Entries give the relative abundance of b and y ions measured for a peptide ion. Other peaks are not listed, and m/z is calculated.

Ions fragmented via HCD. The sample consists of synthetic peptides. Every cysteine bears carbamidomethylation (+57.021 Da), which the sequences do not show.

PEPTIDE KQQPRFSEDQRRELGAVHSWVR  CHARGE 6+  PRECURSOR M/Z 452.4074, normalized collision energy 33
175.1190 : 467 = y1
257.1608 : 107 = b2
274.1530 : 99 = y4^2+
274.1874 : 538 = y2
342.6824 : 138 = y5^2+
385.2194 : 42 = b3
393.2245 : 29 = b6^2+
427.7352 : 54 = y7^2+
460.2667 : 567 = y3
482.2722 : 37 = b4
501.2618 : 39 = b8^2+
531.9622 : 81 = y13^3+
547.2987 : 999 = y4
558.7753 : 154 = b9^2+
619.3223 : 75 = b15^3+
643.0013 : 101 = b16^3+
684.3576 : 133 = y5
911.4846 : 50 = y8

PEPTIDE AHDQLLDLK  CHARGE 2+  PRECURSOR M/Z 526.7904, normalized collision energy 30
147.1128 : 371 = y1
209.1033 : 906 = b2
260.1969 : 999 = y2
324.1302 : 203 = b3
375.2238 : 159 = y3
397.1956 : 6 = b7^2+
452.1888 : 147 = b4
488.3079 : 101 = y4
491.2718 : 609 = y8^2+
565.2729 : 222 = b5
601.3920 : 85 = y5
678.3569 : 121 = b6
729.4505 : 135 = y6
793.3839 : 502 = b7
844.4775 : 819 = y7
906.4680 : 84 = b8
981.5364 : 9 = y8

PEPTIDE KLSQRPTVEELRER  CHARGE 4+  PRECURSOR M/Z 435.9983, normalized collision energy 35
175.1190 : 88 = y1
242.1863 : 7 = b2
287.1770 : 325 = y4^2+
304.1616 : 17 = y2
351.6983 : 57 = y5^2+
376.8718 : 11 = y9^3+
416.2196 : 8 = y6^2+
428.9055 : 7 = y10^3+
455.7771 : 7 = b8^2+
465.7538 : 17 = y7^2+
471.5917 : 34 = y11^3+
500.6024 : 610 = y12^3+
516.2776 : 20 = y8^2+
520.2984 : 17 = b9^2+
538.2971 : 999 = y13^3+
564.8040 : 139 = y9^2+
584.8196 : 10 = b10^2+
750.3999 : 12 = y12^2+

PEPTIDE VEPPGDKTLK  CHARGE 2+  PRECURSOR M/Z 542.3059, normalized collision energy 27
147.1128 : 15 = y1
229.1183 : 105 = b2
379.7240 : 23 = y7^2+
428.2504 : 999 = y8^2+
489.3395 : 8 = y4
492.7717 : 9 = y9^2+
661.3879 : 7 = y6
758.4407 : 58 = y7
855.4935 : 198 = y8

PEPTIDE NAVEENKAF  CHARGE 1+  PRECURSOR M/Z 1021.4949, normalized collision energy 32
186.0873 : 514 = b2
285.1557 : 999 = b3
365.2183 : 399 = y3
414.1983 : 490 = b4
479.2613 : 385 = y4
543.2409 : 345 = b5
608.3038 : 159 = y5
657.2839 : 140 = b6
737.3464 : 221 = y6
785.3788 : 140 = b7
836.4149 : 92 = y7
856.4159 : 733 = b8

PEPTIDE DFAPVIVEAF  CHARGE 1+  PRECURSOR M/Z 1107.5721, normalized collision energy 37
166.0863 : 172 = y1
237.1234 : 101 = y2
263.1026 : 999 = b2
334.1397 : 824 = b3
431.1925 : 631 = b4
530.2609 : 338 = b5
643.3450 : 72 = b6

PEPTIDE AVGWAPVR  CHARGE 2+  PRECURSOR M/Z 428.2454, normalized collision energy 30
171.1128 : 184 = b2
175.1190 : 73 = y1
228.1343 : 36 = b3
274.1874 : 2 = y2
314.6819 : 12 = y5^2+
371.2401 : 179 = y3
414.2136 : 10 = b4
442.2773 : 338 = y4
485.2507 : 6 = b5
628.3566 : 110 = y5
685.3780 : 999 = y6
784.4464 : 11 = y7

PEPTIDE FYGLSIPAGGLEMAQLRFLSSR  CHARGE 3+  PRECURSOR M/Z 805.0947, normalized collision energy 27
175.1190 : 11 = y1
311.1390 : 24 = b2
368.1605 : 66 = b3
481.2445 : 16 = b4
568.2766 : 17 = b5
681.3607 : 22 = b6
754.4061 : 14 = y13^2+
782.9169 : 24 = y14^2+
818.4354 : 20 = y15^2+
866.9618 : 999 = y16^2+
923.5038 : 121 = y17^2+
967.0198 : 234 = y18^2+
976.5085 : 10 = b18^2+
1023.5619 : 41 = y19^2+
1052.0726 : 219 = y20^2+

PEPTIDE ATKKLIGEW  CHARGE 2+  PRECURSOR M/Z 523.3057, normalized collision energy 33
173.0921 : 128 = b2
205.0972 : 999 = y1
301.1870 : 28 = b3
334.1397 : 36 = y2
391.1612 : 71 = y3
421.2607 : 108 = b8^2+
429.2820 : 104 = b4
437.2633 : 132 = y7^2+
487.7871 : 255 = y8^2+
504.2453 : 51 = y4
542.3661 : 213 = b5
617.3293 : 35 = y5
655.4501 : 278 = b6
712.4716 : 100 = b7
745.4243 : 220 = y6
841.5142 : 473 = b8
873.5193 : 333 = y7
974.5670 : 41 = y8

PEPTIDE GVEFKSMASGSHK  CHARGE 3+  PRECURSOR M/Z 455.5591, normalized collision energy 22
147.1128 : 12 = y1
157.0972 : 195 = b2
258.1323 : 48 = y5^2+
284.1717 : 10 = y2
286.1397 : 27 = b3
293.6508 : 26 = y6^2+
371.2037 : 23 = y3
425.7100 : 14 = b8^2+
428.2252 : 47 = y4
466.7346 : 39 = y9^2+
515.2573 : 135 = y5
540.2687 : 252 = y10^2+
586.2944 : 71 = y6
604.7900 : 999 = y11^2+
648.3351 : 18 = b6
779.3756 : 25 = b7
804.3669 : 31 = y8
850.4128 : 21 = b8

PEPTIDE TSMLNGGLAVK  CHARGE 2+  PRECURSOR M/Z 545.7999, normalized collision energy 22
147.1128 : 337 = y1
189.0870 : 571 = b2
244.1656 : 121 = y5^2+
317.2183 : 107 = y3
320.1275 : 370 = b3
433.2115 : 264 = b4
451.7600 : 727 = y9^2+
495.2761 : 260 = y10^2+
544.3453 : 522 = y6
658.3882 : 999 = y7
771.4723 : 988 = y8
902.5128 : 819 = y9
944.4870 : 188 = b10